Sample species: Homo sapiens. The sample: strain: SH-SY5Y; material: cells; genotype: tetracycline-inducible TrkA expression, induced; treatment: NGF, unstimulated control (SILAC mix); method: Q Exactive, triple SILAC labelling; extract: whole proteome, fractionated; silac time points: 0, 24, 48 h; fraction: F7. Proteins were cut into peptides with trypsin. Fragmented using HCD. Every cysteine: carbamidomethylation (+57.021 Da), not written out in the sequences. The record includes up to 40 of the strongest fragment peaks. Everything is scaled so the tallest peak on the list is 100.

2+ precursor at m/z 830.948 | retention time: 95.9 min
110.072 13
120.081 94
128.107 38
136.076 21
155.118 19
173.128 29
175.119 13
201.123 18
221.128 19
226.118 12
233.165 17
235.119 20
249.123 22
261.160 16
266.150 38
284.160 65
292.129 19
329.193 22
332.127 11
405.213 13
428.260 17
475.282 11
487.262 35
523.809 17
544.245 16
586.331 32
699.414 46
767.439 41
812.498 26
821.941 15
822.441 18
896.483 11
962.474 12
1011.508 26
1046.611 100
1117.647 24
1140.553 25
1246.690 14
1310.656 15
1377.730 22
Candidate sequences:
  (ac)-LQMEAPHIIVGTPGR 0.99
Modified residues: acetylation on the N-terminus; Backbone bonds with an ion: 11 of 14; Source protein: Eukaryotic initiation factor 4A-I (EIF4A1, P60842); Organism: Homo sapiens; Observed mass: 1659.881 Da
Explained peaks: 110.072 (imm. H) | 128.107 (a1) | 175.119 (y1) | 235.119 (internal PH) | 266.150 (b2-18) | 284.160 (b2) | 329.193 (y3) | 332.127 (internal MEA) | 475.282 (y9(2+)) | 487.262 (y5) | 523.809 (y10(2+)) | 544.245 (b4) | 586.331 (y6) | 699.414 (y7) | 812.498 (y8) | 821.941 (precursor-18(2+)) | 822.441 (precursor-18(2+) 13C) | 962.474 (b8) | 1046.611 (y10) | 1117.647 (y11) | 1246.690 (y12) | 1377.730 (y13)